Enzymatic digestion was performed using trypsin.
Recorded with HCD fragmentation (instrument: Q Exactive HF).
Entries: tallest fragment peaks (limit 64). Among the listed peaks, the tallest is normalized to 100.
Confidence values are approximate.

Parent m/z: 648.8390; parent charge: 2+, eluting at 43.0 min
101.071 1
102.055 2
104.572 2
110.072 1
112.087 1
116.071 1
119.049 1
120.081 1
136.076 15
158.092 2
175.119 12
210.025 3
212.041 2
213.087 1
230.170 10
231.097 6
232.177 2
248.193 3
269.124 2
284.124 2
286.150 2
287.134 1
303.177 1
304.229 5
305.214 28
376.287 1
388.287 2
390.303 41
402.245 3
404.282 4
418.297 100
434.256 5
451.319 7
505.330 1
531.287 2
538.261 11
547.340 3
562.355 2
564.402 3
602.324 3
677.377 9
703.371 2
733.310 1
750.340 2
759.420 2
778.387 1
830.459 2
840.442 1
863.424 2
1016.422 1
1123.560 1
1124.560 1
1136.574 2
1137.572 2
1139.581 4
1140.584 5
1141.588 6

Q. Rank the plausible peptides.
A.
1) (+304.21)-EIPDAYER, probability 0.99

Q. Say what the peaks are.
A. 102.055 [imm E], 112.087 [imm R-NH3], 136.076 [imm Y], 158.092 [y1-NH3], 175.119 [y1], 286.150 [y2-H2O], 287.134 [y2-NH3], 305.214 [tag ion], 434.256 [b1], 538.261 [y4], 547.340 [b2], 733.310 [y6-NH3], 750.340 [y6], 759.420 [b4], 830.459 [b5], 863.424 [y7]

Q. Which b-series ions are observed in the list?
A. b1, b2, b4 and b5.

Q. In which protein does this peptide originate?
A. Glucose-6-phosphate 1-dehydrogenase 2, chloroplastic (G6PD2, Q9FY99), residues 518 to 525 (other genes whose proteins hold it: 9).

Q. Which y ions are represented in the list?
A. y1, y4, y6 and y7.